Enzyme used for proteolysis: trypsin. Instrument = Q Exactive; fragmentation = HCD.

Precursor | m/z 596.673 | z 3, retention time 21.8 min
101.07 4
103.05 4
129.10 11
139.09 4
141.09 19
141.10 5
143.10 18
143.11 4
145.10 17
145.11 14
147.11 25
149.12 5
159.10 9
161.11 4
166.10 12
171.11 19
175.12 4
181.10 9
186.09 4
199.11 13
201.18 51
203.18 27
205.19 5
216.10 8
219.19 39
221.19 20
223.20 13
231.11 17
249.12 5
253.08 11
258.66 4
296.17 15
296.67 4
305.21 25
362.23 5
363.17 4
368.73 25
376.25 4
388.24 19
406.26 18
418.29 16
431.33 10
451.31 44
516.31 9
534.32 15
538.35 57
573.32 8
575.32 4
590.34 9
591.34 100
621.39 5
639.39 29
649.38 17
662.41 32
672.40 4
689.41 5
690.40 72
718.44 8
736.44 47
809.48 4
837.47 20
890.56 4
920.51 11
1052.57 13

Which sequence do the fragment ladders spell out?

The precursor ion (m/z 596.673, charge 3+) has a neutral mass of 1786.997 Da.

y series (read from the C-terminus; start 19.018, water plus a proton):
y1 451.31: +432.29 = K(+304.21)
y2 538.35: +87.04 = S
y3 639.39: +101.04 = T
y4 736.44: +97.05 = P
Remainder from the last y ion to MH+: 1051.56 = a gap, left open

In the b series, reading runs from the N-terminus and begins at a proton (1.007):
b1 406.26: +405.25 = T with the terminal +304.21
b2 534.32: +128.06 = Q
b3 591.34: +57.02 = G
b4 690.40: +99.06 = V
b5 837.47: +147.07 = F
b7 1052.57: +215.10 = a gap that may be N + T, or Q + S (this step gives no order)

These singly charged ions give only part of the sequence: [+304.2054]-TQGVF[gap 215.10]PTSK[+304.2054].

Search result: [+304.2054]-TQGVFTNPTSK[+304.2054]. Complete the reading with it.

TN accounts for the 215.10 gap (calc. 215.091).
The whole peptide comes to 1787.004 Da, against 1786.997 measured.

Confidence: 99%
Peak assignments: b3+ 591.34; b4+ 690.40; y2+ 538.35; y4+ 736.44; y1+ 451.31; a4+ 662.41; y3+ 639.39; y4++ 368.73; intact tag 305.21; b5+ 837.47; int(PT-CO) 171.11; b1+ 406.26; int(FT-H2O) 231.11; b2+ 534.32; b7+ 1052.57; int(PT) 199.11; b6-H2O+ 920.51; b2-H2O+ 516.31; y8-H2O++ 590.34; int(PT-H2O) 181.10; int(TN) 216.10; b3-H2O+ 573.32; y4-H2O+ 718.44; int(FT) 249.12; y3-H2O+ 621.39; b4-H2O+ 672.40; int(FTN) 363.17; immonium Q 101.07